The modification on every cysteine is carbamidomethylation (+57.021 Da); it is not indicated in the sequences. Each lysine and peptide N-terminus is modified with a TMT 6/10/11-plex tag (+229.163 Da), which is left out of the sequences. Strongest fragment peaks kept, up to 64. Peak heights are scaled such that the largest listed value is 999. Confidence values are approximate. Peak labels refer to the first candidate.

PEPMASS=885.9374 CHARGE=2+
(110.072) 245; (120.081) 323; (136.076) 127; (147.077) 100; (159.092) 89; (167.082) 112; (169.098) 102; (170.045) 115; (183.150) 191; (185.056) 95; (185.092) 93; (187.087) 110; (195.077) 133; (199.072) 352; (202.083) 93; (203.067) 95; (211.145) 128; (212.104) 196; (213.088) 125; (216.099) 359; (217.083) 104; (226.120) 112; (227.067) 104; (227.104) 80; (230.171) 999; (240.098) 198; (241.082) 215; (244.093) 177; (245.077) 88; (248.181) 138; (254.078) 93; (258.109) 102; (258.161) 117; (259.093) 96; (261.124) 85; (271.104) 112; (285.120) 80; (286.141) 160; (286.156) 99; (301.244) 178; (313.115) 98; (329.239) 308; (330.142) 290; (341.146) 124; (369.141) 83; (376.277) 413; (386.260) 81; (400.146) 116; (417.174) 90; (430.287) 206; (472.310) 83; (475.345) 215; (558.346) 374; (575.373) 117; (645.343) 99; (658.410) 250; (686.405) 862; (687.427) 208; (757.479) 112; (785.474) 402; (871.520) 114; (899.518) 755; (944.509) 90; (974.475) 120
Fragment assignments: 147.077 is y1 +Q | 329.239 is b1 +V | 430.287 is b2 +T | 558.346 is b3 +Q | 686.405 is b4 +Q | 785.474 is b5 +V | 899.518 is b6 +N | 216.099 is y2-H3PO4 | 330.142 is y3-H3PO4 | 417.174 is y4-H3PO4 | 301.244 is a1 | 658.410 is a4 | 757.479 is a5 | 871.520 is a6 | 120.081 is imm(F) | 230.171 is intact tag
Top hit: VTQQVNPIFSNS[Phospho]Q [80%]; or VTQQVNPIFS[Phospho]NSQ [20%]
The doubt is over which residue is modified.
Protein match: GMP reductase 2 (Gmpr2, Q99L27)
Residues: 336-348
Neutral mass: 1769.860 Da

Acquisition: Sample organism: Mus musculus. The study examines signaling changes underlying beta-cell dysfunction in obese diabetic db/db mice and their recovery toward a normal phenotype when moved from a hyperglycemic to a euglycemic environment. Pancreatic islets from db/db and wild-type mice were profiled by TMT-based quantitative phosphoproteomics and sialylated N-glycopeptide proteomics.